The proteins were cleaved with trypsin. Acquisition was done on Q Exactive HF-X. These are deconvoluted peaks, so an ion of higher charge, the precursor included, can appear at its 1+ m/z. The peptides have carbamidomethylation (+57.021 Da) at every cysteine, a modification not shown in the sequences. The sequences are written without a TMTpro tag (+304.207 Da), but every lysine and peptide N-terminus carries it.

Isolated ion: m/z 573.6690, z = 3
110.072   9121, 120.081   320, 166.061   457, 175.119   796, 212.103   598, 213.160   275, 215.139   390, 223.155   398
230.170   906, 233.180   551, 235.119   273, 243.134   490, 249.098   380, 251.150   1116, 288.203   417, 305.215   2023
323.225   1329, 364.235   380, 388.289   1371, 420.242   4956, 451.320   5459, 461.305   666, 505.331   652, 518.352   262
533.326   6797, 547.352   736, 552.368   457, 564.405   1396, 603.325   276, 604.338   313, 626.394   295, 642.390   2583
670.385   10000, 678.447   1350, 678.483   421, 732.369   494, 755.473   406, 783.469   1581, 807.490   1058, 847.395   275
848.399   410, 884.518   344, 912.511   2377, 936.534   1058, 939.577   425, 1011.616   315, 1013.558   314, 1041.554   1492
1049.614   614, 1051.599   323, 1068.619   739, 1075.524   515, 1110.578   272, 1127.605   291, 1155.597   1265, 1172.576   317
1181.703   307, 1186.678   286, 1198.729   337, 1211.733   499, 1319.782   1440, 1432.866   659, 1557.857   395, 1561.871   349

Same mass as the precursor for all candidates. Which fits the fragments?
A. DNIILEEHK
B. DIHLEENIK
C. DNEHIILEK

B

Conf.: firm, 99%
Annotated peaks: imm. H = 110.072, int(LE-CO) = 215.139, int(IH-CO) = 223.155, int(LE) = 243.134, int(IH) = 251.150, cleaved tag = 305.215, int(IHL) = 364.235, b1 = 420.242, y1 = 451.320, a2 = 505.331, b2 = 533.326, y2 = 564.405, a3 = 642.390, b3 = 670.385, y3 = 678.447, a4 = 755.473, b4 = 783.469, y4 = 807.490, a5 = 884.518, b5 = 912.511, y5 = 936.534, a6 = 1013.558, b6 = 1041.554, y6 = 1049.614, a7 = 1127.605, b7 = 1155.597, y7 = 1186.678